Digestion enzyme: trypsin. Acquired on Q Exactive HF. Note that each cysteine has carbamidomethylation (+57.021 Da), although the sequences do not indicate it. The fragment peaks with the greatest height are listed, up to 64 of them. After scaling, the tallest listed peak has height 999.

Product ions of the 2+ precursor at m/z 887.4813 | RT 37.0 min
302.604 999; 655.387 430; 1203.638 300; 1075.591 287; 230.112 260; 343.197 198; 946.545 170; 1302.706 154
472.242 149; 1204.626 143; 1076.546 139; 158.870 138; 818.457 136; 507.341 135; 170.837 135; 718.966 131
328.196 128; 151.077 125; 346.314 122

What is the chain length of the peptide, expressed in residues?
Residues: 15.

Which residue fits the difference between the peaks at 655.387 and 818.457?
For a gap of 163.070, the match is tyrosine (Y), with residue mass 163.063.

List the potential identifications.
TQLEVQEKYPQLAAR
Probability: 99%

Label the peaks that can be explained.
b2	230.112
b3	343.197
b4	472.242
y6	655.387
y7	818.457
y8	946.545
y9	1075.591
y10	1203.638
y11	1302.706

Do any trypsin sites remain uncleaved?
Yes, 1: after K8.

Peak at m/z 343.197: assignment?
Peak m/z 343.197 -> b3: the first 3 residues (TQL), charge 1+.

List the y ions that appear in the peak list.
y6, y7, y8, y9, y10 and y11.

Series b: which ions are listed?
b2, b3 and b4.